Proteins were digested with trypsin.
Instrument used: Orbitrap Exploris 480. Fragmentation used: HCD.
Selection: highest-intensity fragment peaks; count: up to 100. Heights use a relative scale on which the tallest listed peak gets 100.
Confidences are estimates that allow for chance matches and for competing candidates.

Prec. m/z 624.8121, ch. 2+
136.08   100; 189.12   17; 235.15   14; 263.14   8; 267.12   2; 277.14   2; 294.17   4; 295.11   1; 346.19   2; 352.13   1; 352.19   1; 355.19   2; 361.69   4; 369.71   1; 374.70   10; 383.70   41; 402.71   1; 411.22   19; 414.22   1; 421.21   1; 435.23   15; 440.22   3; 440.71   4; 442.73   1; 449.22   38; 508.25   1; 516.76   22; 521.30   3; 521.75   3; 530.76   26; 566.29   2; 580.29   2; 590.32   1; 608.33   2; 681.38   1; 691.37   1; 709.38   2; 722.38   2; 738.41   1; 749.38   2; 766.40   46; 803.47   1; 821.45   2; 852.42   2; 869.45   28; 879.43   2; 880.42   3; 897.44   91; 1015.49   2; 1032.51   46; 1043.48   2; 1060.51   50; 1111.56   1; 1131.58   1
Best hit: HRLNSTGMYVA
ID confidence: 0.99
Monoisotopic mass: 1247.6081 Da
Precursor error: +1.2 ppm
Matched intensity: 88%
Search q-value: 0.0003
Neutral mass: 1247.610 Da
Specificity: one end was not made by the enzyme
Residues the ladder does not order: L3-N4
Annotated peaks: immonium Y (136.08); y2 (189.12); internal YV-CO (235.15); internal YV (263.14); internal MY-CO (267.12); b2-NH3 (277.14); b2 (294.17); internal MY (295.11); b6-H2O²⁺ (346.19); internal GMY (352.13); y3 (352.19); b6²⁺ (355.19); b7-H2O²⁺ (374.70); b7²⁺ (383.70); b8-H2O²⁺ (440.22); b8-NH3²⁺ (440.71); b8²⁺ (449.22); b4 (521.30); b9-H2O²⁺ (521.75); b9²⁺ (530.76); b10²⁺ (580.29); b5-H2O (590.32); b5 (608.33); a6 (681.38); b6-H2O (691.37); b6 (709.38); a7 (738.41); b7-NH3 (749.38); b7 (766.40); a8 (869.45); b8-H2O (879.43); b8-NH3 (880.42); b8 (897.44); a9 (1032.51); b9-NH3 (1043.48); b9 (1060.51); y10 (1111.56)